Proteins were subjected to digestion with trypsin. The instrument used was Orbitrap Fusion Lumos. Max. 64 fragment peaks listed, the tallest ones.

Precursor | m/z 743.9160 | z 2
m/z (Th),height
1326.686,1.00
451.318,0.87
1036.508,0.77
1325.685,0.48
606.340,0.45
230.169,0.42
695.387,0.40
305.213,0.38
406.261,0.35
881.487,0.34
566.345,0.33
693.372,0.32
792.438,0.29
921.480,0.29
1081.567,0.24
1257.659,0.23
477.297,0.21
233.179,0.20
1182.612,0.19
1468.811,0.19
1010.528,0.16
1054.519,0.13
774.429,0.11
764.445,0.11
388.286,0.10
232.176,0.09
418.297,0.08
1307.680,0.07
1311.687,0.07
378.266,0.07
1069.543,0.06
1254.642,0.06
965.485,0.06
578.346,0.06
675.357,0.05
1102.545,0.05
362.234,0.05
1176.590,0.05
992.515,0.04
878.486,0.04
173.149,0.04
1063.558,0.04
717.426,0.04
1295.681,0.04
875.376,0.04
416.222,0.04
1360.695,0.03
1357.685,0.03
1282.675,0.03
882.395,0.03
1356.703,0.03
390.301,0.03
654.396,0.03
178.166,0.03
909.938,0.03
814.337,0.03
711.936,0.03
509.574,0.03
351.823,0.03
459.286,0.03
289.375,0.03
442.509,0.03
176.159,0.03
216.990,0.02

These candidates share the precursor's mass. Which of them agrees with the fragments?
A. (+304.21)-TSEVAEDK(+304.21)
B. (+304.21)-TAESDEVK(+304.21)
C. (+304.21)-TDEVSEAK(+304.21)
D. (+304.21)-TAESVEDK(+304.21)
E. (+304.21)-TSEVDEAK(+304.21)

The answer is D.

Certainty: secure
Peak labels:
tag ion 305.213
a1 378.266
b1 406.261
y1 451.318
b2-H2O 459.286
b2 477.297
y2 566.345
a3 578.346
b3 606.340
b4-H2O 675.357
b4 693.372
y3 695.387
a5 764.445
b5-H2O 774.429
b5 792.438
y5 881.487
b6 921.480
y6-H2O 992.515
y6 1010.528
b7 1036.508
y7-H2O 1063.558
y7 1081.567